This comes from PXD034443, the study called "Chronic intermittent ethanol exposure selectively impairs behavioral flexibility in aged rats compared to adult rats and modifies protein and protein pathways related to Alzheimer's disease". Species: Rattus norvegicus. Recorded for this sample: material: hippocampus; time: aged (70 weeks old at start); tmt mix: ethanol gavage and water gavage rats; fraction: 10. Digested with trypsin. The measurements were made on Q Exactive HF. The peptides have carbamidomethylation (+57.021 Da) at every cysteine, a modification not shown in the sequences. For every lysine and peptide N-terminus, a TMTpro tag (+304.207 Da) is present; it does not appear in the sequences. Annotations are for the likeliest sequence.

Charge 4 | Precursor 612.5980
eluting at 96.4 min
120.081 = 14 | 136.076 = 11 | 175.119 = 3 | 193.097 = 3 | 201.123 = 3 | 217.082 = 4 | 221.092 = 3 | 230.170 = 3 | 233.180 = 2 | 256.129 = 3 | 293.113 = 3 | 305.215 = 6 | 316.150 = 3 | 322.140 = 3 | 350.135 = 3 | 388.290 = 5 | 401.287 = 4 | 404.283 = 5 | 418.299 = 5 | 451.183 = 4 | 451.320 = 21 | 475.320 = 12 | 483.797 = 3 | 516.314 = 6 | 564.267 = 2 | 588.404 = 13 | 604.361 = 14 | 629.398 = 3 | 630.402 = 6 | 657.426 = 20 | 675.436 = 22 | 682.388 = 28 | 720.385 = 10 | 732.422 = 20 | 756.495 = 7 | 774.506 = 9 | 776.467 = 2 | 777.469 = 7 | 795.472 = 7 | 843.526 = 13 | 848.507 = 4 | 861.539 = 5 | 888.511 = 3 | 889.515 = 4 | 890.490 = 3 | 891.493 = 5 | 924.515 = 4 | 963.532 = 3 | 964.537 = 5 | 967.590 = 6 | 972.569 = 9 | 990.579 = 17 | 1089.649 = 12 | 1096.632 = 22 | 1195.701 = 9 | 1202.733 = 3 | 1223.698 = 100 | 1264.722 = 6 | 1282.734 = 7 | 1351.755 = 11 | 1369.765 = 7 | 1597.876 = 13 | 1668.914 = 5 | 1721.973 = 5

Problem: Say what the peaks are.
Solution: y1+ +K at 451.32 | y3+ +AC at 682.39 | y4+ +I at 795.47 | y5+ +E at 924.52 | b1+ +I at 418.30 | b2+ +G at 475.32 | b3+ +L at 588.40 | b4+ +S at 675.44 | b5+ +V at 774.51 | b6+ +S at 861.54 | b7+ +E at 990.58 | b8+ +V at 1089.65 | b9+ +I at 1202.73 | b4-H2O+ at 657.43 | b5-H2O+ at 756.50 | b6-H2O+ at 843.53 | b7-H2O+ at 972.57 | int. VSE at 316.15 | int. TGY at 322.14 | int. GYE at 350.14 | int. TGYE at 451.18 | immonium Y at 136.08 | tag ion at 305.22

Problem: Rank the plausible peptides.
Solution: IGLSVSEVITGYEIACK
Estimated confidence: 99%

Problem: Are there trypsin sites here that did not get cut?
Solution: Zero.